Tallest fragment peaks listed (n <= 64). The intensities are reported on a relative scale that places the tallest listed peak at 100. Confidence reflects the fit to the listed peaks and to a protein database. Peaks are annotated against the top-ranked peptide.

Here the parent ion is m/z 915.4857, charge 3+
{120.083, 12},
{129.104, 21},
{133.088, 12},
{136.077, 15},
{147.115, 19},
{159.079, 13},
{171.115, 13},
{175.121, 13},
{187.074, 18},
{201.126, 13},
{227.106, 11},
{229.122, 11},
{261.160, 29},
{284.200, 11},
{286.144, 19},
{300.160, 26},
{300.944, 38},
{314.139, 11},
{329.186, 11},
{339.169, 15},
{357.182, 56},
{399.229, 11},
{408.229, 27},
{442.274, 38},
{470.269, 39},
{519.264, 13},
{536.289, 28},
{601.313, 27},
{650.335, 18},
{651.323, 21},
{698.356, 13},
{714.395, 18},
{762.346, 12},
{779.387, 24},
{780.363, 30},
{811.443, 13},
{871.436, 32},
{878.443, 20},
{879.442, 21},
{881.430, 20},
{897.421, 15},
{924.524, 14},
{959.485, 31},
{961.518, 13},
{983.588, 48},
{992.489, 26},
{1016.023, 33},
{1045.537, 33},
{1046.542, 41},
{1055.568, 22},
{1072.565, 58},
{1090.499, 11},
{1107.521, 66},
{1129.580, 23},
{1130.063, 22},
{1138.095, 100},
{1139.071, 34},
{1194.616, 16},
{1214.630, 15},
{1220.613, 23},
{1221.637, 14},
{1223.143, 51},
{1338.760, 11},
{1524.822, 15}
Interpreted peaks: 1138.10 = y19^2, 1107.52 = y9, 1072.57 = y18^2, 357.18 = b4, 1223.14 = y21^2, 983.59 = b9, 470.27 = b5, 442.27 = a5, 1016.02 = y17^2, 959.49 = y16^2, 261.16 = y2, 536.29 = y4, 601.31 = b6, 408.23 = y3, 300.16 = b3, 992.49 = y8, 779.39 = y6, 1129.58 = y19-NH3^2, 1220.61 = y10, 129.10 = y1-H2O, 879.44 = y7 iso1, 881.43 = y15^2, 878.44 = y7, 147.12 = y1, 286.14 = internal DLG, 650.34 = y5, 714.40 = b7, 187.07 = b2, 1194.62 = y20^2, 1524.82 = b14, 1214.63 = y21-NH3^2, 339.17 = b4-H2O, 159.08 = a2, 171.12 = internal LG, 519.26 = y4-NH3, 201.13 = internal LS, 762.35 = y6-NH3, 120.08 = Imm-F, 229.12 = internal DL, 227.11 = internal PE, 1090.50 = y9-NH3, 399.23 = internal DLGL, 329.19 = a4, 284.20 = internal LGL
Best match: ADLGLMLLRPELSDLN[+0.9840]NVENQFNK
Probability correct: 65%
Other possibilities: ADLGLMLLRPELSDLNNVEN[+0.9840]QFNK (confidence 25%); ADLGLMLLRPELSDLNN[+0.9840]VENQFNK (confidence 5%)
Source protein: Coproheme decarboxylase (hemQ, A0A1D2LJE6); Observed mass: 2743.435 Da

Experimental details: Sample details: material: bacterial cells; medium: meat simulation medium; time: exponential growth phase. Protease used: trypsin. Fragmentation was carried out by HCD, with Q Exactive HF-X as the instrument.